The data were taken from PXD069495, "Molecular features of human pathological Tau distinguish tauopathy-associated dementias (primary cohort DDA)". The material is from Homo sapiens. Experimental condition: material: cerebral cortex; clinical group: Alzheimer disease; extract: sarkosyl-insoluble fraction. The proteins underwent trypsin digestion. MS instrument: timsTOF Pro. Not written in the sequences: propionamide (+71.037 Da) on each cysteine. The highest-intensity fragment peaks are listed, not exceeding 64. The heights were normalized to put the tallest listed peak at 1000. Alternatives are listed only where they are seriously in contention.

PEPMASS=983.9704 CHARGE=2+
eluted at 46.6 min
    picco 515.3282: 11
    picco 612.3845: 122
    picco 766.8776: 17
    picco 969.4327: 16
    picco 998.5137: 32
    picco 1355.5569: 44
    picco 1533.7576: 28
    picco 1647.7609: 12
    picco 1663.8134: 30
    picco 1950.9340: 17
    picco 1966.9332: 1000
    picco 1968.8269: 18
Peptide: FATDGEGYKPCDPQVIR [very likely]
Mods: only the fixed ones | Calculated monoisotopic mass: 1965.9255 Da | Backbone bonds with an ion: 5 of 16 | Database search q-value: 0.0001 | Protein: Spectrin beta chain, non-erythrocytic 1 (SPTBN1, Q01082) | Residues: 594-610 | Taxon: Homo sapiens | Observed mass: 1965.926 Da
Explained peaks:
- 515.3282: y4
- 612.3845: y5
- 766.8776: y13^2
- 969.4327: b9
- 998.5137: y8
- 1355.5569: b12
- 1647.7609: y14
- 1966.9332: precursor